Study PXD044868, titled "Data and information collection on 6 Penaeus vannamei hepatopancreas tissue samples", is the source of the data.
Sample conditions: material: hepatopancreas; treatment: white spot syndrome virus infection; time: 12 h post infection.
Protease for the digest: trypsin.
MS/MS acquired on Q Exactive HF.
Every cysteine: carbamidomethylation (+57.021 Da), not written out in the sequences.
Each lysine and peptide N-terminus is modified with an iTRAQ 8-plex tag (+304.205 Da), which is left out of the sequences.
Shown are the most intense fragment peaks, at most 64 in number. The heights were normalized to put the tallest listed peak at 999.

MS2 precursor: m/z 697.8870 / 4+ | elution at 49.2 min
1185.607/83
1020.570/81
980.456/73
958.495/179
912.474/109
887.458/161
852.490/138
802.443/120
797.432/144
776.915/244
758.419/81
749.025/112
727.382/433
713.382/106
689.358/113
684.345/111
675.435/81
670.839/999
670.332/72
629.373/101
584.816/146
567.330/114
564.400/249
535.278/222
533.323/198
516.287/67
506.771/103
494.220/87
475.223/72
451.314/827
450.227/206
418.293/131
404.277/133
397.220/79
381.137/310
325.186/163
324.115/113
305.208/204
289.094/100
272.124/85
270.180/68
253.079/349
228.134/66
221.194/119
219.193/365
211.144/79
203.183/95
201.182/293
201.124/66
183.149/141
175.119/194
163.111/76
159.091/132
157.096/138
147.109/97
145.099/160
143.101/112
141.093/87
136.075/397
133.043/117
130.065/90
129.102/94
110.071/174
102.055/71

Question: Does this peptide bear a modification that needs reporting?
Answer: Nope.

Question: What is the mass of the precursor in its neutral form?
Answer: It comes to 2787.519 Da, via (m/z − 1.00728) × 4.

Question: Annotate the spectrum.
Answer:
mz,ion
102.055,immonium E
110.071,immonium H
133.043,immonium C(cam)
270.180,int(IGV)
272.124,int(VGD)
450.227,b6^2+
451.314,y1
506.771,b7^2+
535.278,b8^2+
564.400,y2
584.816,b9^2+
670.839,b11^2+
675.435,y3-17
727.382,b12^2+
776.915,b13^2+
852.490,y4
912.474,b16^2+

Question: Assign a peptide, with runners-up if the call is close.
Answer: GGEVHDIGVGDIVVGDICQIK (prob. 99%)

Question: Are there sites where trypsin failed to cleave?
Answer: Count: 0.

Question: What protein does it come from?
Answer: P-type Ca(2+) transporter (C7M84_020568, A0A3R7P5B2), residues 178 to 198.